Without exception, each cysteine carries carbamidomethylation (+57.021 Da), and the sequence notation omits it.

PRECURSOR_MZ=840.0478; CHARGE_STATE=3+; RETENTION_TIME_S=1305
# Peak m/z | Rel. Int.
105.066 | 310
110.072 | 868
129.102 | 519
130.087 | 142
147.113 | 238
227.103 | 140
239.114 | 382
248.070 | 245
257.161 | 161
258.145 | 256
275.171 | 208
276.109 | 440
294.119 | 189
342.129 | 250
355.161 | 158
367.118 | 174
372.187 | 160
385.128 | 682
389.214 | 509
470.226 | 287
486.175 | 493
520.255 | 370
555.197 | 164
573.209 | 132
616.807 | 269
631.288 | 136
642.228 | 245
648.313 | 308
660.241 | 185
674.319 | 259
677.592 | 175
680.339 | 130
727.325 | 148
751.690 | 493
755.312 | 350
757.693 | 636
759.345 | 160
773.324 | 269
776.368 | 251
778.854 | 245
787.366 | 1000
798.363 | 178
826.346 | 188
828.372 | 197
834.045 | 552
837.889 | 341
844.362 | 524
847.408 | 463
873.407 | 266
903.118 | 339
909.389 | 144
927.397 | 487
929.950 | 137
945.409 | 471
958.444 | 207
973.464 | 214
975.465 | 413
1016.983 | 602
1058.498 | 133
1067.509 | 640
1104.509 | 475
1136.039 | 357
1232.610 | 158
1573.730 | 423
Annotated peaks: y1 = 147.113 | y2 = 275.171 | y3 = 389.214 | y4 = 520.255 | y5 = 648.313 | y6 = 776.368 | y7 = 847.408 | y8 = 975.465 | y9 = 1104.509 | y10 = 1232.610 | y10²⁺ = 616.807 | y11²⁺ = 674.319 | y13 = 1573.730 | y13²⁺ = 787.366 | y14²⁺ = 837.889 | y15²⁺ = 873.407 | y16²⁺ = 929.950 | y17²⁺ = 973.464 | y18²⁺ = 1016.983 | y19²⁺ = 1067.509 | y20²⁺ = 1136.039 | y20³⁺ = 757.693 | b2 = 248.070 | b3 = 385.128 | b4 = 486.175 | b5 = 573.209 | b6 = 660.241 | b7 = 773.324 | b8 = 844.362 | b9 = 945.409 | y1-H2O = 129.102 | y1-NH3 = 130.087 | y2-H2O = 257.161 | y2-NH3 = 258.145 | y3-NH3 = 372.187 | y5-NH3 = 631.288 | y6-NH3 = 759.345 | y8-NH3 = 958.444 | y13-NH3²⁺ = 778.854 | y19-H2O²⁺ = 1058.498 | b3-H2O = 367.118 | b5-H2O = 555.197 | b6-H2O = 642.228 | b7-H2O = 755.312 | b8-H2O = 826.346 | b9-H2O = 927.397 | p-H2O³⁺ = 834.045 | int(PE) = 227.103 | int(HT) = 239.114 | int(PED) = 342.129 | int(PEDK) = 470.226 | int(PEDKEQ) = 727.325 | immonium H = 110.072
Matches:
1. SCHTSSLATPEDKEQAQQMNQK [99%]
Modifications: only the fixed ones
Chemical formula: C100H164N32O40S2
Error: -0.3 ppm
Backbone bonds with an ion: 19 of 21
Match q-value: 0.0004
Taxon: Homo sapiens
Precursor neutral mass: 2517.122 Da
Residues whose order the peaks leave open: S1-C2, P10-E11

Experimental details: Sampled organism(s): Homo sapiens. Protease for the digest: trypsin. MS instrument: Q Exactive Plus | fragmentation: HCD.